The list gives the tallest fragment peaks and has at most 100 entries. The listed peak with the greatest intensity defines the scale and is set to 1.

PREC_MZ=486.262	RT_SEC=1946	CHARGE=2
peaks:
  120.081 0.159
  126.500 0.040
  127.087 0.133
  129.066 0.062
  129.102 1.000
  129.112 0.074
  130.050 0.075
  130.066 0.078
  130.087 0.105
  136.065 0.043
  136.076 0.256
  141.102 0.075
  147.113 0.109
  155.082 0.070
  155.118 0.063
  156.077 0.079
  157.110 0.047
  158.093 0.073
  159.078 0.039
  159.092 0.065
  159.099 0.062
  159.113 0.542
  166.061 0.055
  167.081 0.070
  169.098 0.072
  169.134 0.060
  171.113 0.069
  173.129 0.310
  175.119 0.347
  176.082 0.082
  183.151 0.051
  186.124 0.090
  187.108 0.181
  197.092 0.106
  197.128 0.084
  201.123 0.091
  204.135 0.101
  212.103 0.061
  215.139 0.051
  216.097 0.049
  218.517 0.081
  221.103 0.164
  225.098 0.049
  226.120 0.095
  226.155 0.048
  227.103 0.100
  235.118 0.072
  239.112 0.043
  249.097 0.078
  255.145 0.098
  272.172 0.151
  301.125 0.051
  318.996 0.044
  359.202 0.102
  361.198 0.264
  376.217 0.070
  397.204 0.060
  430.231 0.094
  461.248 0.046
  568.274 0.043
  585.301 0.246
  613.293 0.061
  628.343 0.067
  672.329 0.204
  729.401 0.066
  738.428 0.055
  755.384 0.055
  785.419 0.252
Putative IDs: {"SVLSPESPR": "confident, 99%"}
Modified residues: none; Formula: C41H70N12O15; Intensity explained: 31%; Bond coverage: 6 of 8; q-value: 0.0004; Measured neutral mass: 970.509 Da
Interpreted peaks: y1 (175.119), y2 (272.172), y3 (359.202), y5 (585.301), y6 (672.329), y7 (785.419), b2 (187.108), y1-H2O (157.110), y1-NH3 (158.093), y2-NH3 (255.145), y5-NH3 (568.274), b2-H2O (169.098), a2 (159.113), immonium R (129.112)

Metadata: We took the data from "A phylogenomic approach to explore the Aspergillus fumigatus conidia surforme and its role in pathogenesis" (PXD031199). The sample: material: conidial surface peptides (trypsin shaving); medium: potato dextrose agar. Enzyme used for proteolysis: trypsin. Spectrometer: Q Exactive HF.